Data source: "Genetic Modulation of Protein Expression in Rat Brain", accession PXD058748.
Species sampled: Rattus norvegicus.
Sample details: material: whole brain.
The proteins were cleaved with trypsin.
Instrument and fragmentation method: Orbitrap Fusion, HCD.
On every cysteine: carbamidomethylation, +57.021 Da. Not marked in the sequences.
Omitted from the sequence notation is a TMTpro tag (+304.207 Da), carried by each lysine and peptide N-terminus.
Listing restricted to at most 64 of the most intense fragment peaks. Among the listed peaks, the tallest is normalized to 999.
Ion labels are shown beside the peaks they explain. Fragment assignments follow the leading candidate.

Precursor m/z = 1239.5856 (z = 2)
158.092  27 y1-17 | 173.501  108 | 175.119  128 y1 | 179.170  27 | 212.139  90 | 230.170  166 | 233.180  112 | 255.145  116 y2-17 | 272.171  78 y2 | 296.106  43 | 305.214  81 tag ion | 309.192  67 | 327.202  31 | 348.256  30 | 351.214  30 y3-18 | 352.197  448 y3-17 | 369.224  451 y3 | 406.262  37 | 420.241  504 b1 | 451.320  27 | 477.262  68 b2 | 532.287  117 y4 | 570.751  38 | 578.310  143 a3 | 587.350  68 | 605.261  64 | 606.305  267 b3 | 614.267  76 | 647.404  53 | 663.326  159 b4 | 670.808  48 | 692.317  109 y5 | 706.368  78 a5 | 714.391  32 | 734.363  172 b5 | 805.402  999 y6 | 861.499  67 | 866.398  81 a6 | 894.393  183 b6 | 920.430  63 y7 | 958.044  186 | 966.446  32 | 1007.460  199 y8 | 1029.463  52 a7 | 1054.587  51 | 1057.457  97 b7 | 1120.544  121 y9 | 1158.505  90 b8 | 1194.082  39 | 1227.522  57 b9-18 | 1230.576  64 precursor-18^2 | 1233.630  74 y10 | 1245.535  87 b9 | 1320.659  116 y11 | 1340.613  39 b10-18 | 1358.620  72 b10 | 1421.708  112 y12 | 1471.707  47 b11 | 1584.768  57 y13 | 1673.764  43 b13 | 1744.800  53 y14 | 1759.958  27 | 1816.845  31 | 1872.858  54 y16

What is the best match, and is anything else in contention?
DGEGACYTSLISDICYPPR - 99%

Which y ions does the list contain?
y1, y2, y3, y4, y5, y6, y7, y8, y9, y10, y11, y12, y13, y14 and y16.

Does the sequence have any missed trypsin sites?
No.

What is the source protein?
Reticulon-1 (Rtn1, Q64548), residues 97 to 115.